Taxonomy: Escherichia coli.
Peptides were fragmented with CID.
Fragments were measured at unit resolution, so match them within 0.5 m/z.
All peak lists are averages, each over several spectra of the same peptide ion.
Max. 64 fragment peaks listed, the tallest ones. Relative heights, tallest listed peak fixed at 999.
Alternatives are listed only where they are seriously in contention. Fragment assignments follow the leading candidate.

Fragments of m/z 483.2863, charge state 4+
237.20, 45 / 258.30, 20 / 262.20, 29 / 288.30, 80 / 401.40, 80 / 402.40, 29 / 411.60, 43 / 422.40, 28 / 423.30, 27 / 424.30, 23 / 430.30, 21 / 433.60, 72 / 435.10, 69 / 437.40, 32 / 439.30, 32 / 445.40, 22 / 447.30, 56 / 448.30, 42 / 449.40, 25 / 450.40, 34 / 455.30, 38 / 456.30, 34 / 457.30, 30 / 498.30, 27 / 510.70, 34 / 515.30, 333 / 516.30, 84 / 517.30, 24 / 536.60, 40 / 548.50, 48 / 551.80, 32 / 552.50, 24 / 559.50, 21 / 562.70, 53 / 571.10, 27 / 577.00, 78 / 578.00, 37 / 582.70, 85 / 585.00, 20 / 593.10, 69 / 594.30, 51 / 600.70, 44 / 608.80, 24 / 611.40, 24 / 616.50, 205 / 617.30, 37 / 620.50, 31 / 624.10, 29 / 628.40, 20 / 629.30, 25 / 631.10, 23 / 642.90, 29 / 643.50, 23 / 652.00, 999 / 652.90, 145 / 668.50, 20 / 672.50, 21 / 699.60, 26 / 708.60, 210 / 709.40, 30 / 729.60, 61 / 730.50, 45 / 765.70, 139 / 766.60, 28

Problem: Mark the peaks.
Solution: [(288.30, "y2"), (401.40, "y3"), (515.30, "y4"), (628.40, "y5"), (582.70, "y15^3"), (616.50, "b11^2"), (652.00, "b12^2"), (708.60, "b13^2"), (765.70, "b14^2"), (402.40, "y3 13C"), (516.30, "y4 13C")]

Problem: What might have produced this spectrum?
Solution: ALDHLSVRPLEAINLIR
Confidence: near certain
Alternative assignments: none found

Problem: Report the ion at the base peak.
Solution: At m/z 652.00 the ion is b12^2, which denotes the first 12 residues (ALDHLSVRPLEA), charge 2+.